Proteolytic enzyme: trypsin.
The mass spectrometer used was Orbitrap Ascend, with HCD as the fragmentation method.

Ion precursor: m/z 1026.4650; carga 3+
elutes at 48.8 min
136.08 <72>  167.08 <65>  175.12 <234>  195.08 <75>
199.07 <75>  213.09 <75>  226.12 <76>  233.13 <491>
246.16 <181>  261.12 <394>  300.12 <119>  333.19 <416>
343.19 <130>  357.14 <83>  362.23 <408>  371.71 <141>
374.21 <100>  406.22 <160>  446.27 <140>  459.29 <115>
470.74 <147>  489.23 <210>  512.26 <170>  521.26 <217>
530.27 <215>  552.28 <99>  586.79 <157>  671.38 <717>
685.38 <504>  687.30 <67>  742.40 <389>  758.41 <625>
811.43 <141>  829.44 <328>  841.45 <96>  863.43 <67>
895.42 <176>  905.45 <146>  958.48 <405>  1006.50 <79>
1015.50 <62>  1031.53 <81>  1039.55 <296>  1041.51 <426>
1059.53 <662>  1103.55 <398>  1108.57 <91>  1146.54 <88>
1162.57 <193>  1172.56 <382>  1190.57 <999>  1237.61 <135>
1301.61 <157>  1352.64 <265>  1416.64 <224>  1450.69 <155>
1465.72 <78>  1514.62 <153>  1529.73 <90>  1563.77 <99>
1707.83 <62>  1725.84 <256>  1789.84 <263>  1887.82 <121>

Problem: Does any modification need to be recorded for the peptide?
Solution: Yes, report a TMTpro tag on the N-terminus, phosphorylation on S15 and oxidation on M18.

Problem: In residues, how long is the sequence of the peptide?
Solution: Peptide length = 25 residues.

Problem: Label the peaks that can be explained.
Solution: 175.12 (y1 +R), 246.16 (y2 +A), 333.19 (y3 +S), 446.27 (y4 +L), 671.38 (y6 +PQ), 758.41 (y7 +S), 905.45 (y8 +M(ox)), 1006.50 (y9 +T), 1103.55 (y10 +P), 552.28 (y10++), 1514.62 (y13 +DES(ph)), 1887.82 (y16 +PYI), 362.23 (b1 +(tmtpro)-G), 459.29 (b2 +P), 685.38 (b4 +PE), 742.40 (b5 +G), 829.44 (b6 +S), 958.48 (b7 +E), 1059.53 (b8 +T), 1190.57 (b9 +M), 1450.69 (b11 +PY), 1563.77 (b12 +I), 841.45 (y8-CH4SO), 1039.55 (y10-CH4SO), 586.79 (y11-H3PO4++), 1301.61 (y12-H3PO4), 1416.64 (y13-H3PO4), 1529.73 (y14-H3PO4), 895.42 (y16-H3PO4++), 811.43 (b6-H2O), 1041.51 (b8-H2O), 1172.56 (b9-H2O), 1789.84 (b14-H2O), 1031.53 (a8), 1162.57 (a9), 226.12 (int. PQ), 233.13 (int. PY-CO), 261.12 (int. PY), 374.21 (int. PYI), 489.23 (int. PYID), 136.08 (imm. Y)

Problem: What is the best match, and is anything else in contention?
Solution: (tmtpro)-GPPEGSETMPYIDES(ph)PTM(ox)SPQLSAR
How sure: 0.99
Alternatives: none in contention

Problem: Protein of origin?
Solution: Active breakpoint cluster region-related protein (ABR, Q12979), residues 39 to 63.